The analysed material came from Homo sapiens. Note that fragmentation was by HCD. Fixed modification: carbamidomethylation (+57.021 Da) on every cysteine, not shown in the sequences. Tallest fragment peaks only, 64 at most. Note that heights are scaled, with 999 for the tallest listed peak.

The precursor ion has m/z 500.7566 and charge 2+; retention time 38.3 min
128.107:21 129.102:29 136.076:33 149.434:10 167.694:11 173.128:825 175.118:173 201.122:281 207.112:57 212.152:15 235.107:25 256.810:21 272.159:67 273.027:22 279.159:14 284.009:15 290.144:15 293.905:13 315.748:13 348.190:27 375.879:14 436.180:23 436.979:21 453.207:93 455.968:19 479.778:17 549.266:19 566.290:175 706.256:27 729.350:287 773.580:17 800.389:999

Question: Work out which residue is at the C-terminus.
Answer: Arginine, symbol R.

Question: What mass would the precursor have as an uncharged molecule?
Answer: It is 999.499 Da, since (m/z − 1.00728) × 2 gives that value.

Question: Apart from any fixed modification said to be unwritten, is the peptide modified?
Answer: No modifications to list.

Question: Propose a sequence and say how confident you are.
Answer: TVAYLYDR
Posterior probability: 0.99

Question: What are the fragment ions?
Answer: 800.389 is y6 | 173.128 is a2 | 729.350 is y5 | 201.122 is b2 | 566.290 is y4 | 175.118 is y1 | 453.207 is y3 | 272.159 is b3 | 207.112 is AY-28 internal | 136.076 is imm(Y) | 348.190 is AYL internal | 235.107 is AY internal | 436.180 is y3-17 | 549.266 is y4-17 | 290.144 is y2

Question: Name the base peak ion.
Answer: The ion observed at m/z 800.389 is y6. It represents the last 6 residues (AYLYDR), charge 1+.